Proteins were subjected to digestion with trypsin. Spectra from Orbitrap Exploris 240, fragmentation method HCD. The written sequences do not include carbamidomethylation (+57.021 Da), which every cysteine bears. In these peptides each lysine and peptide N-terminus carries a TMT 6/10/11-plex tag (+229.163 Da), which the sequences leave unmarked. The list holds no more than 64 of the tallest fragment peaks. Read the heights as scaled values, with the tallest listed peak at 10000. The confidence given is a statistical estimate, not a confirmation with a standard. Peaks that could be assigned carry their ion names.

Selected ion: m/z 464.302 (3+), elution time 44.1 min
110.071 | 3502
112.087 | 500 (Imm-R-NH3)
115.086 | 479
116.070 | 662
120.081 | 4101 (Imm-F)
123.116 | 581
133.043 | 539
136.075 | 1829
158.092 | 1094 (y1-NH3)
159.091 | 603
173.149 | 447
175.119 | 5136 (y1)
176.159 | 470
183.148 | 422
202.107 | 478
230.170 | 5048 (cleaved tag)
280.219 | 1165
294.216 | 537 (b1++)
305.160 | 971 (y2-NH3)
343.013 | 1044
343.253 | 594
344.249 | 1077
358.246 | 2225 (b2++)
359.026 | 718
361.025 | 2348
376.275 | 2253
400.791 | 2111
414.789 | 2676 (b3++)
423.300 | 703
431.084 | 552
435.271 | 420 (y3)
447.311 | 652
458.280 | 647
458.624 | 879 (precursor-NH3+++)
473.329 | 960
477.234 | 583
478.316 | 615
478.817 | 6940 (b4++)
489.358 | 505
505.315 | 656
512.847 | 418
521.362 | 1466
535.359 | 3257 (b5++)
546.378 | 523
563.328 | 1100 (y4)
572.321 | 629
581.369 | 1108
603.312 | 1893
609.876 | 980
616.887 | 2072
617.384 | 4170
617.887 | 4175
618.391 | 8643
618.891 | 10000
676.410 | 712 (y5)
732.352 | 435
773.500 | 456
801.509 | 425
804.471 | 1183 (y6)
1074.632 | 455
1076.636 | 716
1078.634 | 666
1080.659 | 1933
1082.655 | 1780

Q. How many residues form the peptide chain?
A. The peptide is 7 residues long.

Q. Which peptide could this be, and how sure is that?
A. KQLQLFR
P(correct): 99%
Alternative assignments: none found